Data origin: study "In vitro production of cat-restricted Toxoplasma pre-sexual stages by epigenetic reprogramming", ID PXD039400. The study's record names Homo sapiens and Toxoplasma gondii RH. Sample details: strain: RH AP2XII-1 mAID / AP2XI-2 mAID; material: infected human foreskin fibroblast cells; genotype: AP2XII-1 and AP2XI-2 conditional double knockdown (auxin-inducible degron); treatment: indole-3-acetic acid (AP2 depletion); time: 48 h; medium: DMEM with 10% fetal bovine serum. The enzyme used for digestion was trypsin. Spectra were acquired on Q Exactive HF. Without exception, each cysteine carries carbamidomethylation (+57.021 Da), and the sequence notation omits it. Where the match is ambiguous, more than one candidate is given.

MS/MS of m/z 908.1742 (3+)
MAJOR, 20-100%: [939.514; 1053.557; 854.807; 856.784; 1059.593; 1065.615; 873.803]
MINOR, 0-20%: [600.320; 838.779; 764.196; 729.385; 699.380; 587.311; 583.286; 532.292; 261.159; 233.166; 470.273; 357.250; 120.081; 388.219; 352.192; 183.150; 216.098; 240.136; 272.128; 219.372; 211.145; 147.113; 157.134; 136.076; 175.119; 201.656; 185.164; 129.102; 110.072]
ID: LFVGDASGLVVVLSQALNPIENEPLK
Certainty: 60%
Alternatives: something else (40%)
Ions assigned: 120.081 is imm(F), 129.102 is y1-H2O, 147.113 is y1, 183.150 is int. PI-CO, 211.145 is int. PI, 216.098 is int. SQ, 233.166 is a2, 261.159 is b2, 357.250 is y3, 729.385 is y6, 939.514 is y8, 1053.557 is y9